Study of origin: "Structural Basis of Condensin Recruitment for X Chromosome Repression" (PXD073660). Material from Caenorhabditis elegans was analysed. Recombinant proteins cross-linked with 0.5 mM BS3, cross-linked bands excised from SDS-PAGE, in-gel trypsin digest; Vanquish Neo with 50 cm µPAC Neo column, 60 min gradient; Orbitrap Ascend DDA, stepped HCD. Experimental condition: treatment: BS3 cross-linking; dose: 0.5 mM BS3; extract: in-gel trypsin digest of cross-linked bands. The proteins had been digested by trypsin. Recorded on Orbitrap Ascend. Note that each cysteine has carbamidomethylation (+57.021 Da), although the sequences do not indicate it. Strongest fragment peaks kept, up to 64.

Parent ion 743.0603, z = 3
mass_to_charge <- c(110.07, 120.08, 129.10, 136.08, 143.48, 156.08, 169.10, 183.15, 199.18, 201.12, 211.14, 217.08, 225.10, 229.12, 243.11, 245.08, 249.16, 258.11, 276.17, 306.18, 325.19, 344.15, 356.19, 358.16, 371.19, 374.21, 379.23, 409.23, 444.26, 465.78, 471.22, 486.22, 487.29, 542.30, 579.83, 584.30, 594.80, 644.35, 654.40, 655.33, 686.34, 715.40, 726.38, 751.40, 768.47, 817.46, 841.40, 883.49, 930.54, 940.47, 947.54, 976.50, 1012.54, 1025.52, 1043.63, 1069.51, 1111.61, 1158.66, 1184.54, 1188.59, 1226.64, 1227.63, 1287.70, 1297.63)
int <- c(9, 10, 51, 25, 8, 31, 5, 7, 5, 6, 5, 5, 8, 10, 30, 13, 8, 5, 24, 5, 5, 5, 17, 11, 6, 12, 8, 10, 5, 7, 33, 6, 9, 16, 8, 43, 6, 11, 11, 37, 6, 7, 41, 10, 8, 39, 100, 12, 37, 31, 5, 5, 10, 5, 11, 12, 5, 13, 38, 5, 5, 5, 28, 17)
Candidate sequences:
1. FKPAPLYILDEVDAALDLSH	near certain
Elemental formula: C104H159N23O31
Matched intensity: 80%
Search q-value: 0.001
Protein match: Mitotic chromosome and X-chromosome-associated protein mix-1 (mix-1, Q09591)
Protein's organism: Caenorhabditis elegans
Termini: one end was not made by the enzyme
Order taken from the database: F1-K2, P3-A4, P5-L6
Peak assignments: 110.07 [immonium H]; 120.08 [immonium F]; 136.08 [immonium Y]; 156.08 [y1]; 169.10 [PA internal]; 183.15 [PL-CO internal]; 201.12 [LS internal]; 211.14 [PL internal]; 217.08 [DE-CO internal]; 225.10 [y2-H2O]; 229.12 [LD internal]; 243.11 [y2]; 245.08 [DE internal]; 258.11 [DAA internal]; 276.17 [b2]; 344.15 [DEV internal]; 356.19 [y3]; 358.16 [LDE internal]; 371.19 [DAAL internal]; 374.21 [PLY internal]; 379.23 [PAPL internal]; 409.23 [b7 2+]; 444.26 [b4]; 465.78 [b8 2+]; 471.22 [y4]; 487.29 [PLYI internal]; 542.30 [PAPLY internal]; 579.83 [b10 2+]; 584.30 [y5]; 644.35 [b11 2+]; 654.40 [b6]; 715.40 [PLYILD internal]; 726.38 [y7]; 751.40 [b13 2+]; 817.46 [b7]; 841.40 [y8]; 930.54 [b8]; 940.47 [y9]; 976.50 [y18 2+]; 1043.63 [b9]; 1069.51 [y10]; 1158.66 [b10]; 1184.54 [y11]; 1287.70 [b11]; 1297.63 [y12]